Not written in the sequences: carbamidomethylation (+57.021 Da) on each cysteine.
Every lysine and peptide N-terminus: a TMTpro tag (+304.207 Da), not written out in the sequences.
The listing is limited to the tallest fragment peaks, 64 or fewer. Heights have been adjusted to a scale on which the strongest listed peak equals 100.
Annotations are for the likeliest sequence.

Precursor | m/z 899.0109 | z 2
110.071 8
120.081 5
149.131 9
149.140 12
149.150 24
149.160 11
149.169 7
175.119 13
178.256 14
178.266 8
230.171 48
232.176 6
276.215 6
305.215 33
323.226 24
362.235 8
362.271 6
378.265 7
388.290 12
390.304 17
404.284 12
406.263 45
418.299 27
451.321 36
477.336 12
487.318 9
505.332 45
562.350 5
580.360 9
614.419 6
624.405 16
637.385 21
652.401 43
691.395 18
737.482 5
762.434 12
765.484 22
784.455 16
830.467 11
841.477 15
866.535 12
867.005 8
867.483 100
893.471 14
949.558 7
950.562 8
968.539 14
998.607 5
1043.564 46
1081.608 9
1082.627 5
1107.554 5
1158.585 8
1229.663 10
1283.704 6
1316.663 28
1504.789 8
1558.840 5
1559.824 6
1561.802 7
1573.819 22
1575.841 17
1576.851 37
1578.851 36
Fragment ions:
451.321: y1
580.360: y2
637.385: y3
784.455: y4
406.263: b1
505.332: b2
652.401: b3
765.484: b4
866.535: b5
562.350: y2-H2O
968.539: y6-CH4SO
487.318: b2-H2O
378.265: a1
477.336: a2
624.405: a3
120.081: immonium F
305.215: cleaved tag
Match: TVFLTM[Oxidation]FGEK, near certain, 99%
Modifications: oxidation on M6
Theoretical neutral mass: 1796.0039 Da
Mass error: +1.8 ppm
Residues the ladder does not order: none

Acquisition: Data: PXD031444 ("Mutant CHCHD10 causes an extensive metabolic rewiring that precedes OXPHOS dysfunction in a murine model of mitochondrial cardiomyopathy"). Source organism: Mus musculus. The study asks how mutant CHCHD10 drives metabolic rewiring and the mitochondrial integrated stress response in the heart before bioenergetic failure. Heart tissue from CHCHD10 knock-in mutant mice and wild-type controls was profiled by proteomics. Conditions of this sample: material: heart. Proteins were proteolysed with trypsin. MS2 spectra: HCD, acquired on Orbitrap Fusion Lumos.